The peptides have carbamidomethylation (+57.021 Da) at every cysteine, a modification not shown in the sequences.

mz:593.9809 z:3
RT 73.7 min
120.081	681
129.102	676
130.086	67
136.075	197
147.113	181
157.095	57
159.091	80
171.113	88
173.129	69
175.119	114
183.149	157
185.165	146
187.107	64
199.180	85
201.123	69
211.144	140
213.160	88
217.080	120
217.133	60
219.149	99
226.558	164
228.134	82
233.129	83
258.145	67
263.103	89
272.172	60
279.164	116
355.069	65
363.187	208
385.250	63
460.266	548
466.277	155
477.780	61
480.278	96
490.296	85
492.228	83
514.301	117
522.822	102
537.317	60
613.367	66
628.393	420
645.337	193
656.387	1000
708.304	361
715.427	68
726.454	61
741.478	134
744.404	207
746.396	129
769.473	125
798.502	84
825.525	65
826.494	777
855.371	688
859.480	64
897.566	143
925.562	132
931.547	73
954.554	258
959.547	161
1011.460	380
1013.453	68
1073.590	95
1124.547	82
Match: RVFGPVLGVFDTESEK, very strong, 99%
Mods: none
Chemical formula: C81H126N20O25
Error: +0.3 ppm
Matched intensity: 65%
Cleavages seen: 10 of 15
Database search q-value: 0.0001
Protein: Cysteine--tRNA ligase (cysS, H9UAR3)
Protein positions: 396-411
Protein's organism: Fervidobacterium pennivorans
Peaks accounted for:
147.113 y_1
363.187 y_3
492.228 y_4
708.304 y_6
855.371 y_7
1011.460 y_9
1124.547 y_10
460.266 b_4
279.164 b_5^2+
656.387 b_6
769.473 b_7
826.494 b_8
925.562 b_9
129.102 y_1-18
130.086 y_1-17
258.145 y_2-18
120.081 b_2-17^2+
628.393 a_6
741.478 a_7
798.502 a_8
897.566 a_9
157.095 int. GV
171.113 int. LG
217.080 int. DT
263.103 int. FD
613.367 int. PVLGVF
Apparently also in the isolation window: VILKGQSVPLVMELPR (3+, m/z 593.69): y_1 175.119, b_2 213.160, y_2 272.172, y_4 514.301, y_5 645.337, b_7 726.454, y_6 744.404

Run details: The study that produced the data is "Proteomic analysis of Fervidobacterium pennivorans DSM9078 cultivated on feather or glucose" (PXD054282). The sample is from Fervidobacterium pennivorans DSM 9078. The sample: strain: DSM 9078; genome: CP003260. Digest: trypsin. MS used: Orbitrap Exploris 480.